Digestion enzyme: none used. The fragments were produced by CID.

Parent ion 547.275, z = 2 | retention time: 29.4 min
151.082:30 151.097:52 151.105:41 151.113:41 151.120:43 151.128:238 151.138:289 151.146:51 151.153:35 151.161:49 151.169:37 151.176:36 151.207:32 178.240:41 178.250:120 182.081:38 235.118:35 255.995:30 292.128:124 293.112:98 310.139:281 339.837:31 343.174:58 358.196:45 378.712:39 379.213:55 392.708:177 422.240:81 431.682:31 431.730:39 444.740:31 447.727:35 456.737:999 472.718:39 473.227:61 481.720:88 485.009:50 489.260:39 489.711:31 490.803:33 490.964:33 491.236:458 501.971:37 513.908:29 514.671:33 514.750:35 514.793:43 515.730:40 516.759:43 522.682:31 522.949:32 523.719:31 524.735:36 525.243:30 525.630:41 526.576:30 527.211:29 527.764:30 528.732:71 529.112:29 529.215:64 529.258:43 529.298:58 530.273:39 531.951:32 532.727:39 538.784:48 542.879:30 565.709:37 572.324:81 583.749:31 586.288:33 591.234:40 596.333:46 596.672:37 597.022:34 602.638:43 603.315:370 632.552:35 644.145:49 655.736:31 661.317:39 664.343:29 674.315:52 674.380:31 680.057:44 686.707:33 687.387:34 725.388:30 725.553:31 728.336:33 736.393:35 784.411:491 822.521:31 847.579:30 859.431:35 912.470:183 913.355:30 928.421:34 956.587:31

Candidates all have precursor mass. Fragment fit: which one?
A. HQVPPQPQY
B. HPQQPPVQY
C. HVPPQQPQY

Best fit: B
Match counts for b and y ions: 6 for A, 11 for B and 6 for C.

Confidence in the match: 99%
Peak assignments:
456.737 b8++
784.411 b7+
491.236 b4+
603.315 y5+
310.139 y2+
912.470 b8+
392.708 b7++
292.128 y2-H2O+
293.112 y2-NH3+
422.240 int QPPV
473.227 b4-H2O+
343.174 b6++
182.081 y1+
235.118 b2+
859.431 y7+
447.727 b8-H2O++
586.288 y5-NH3+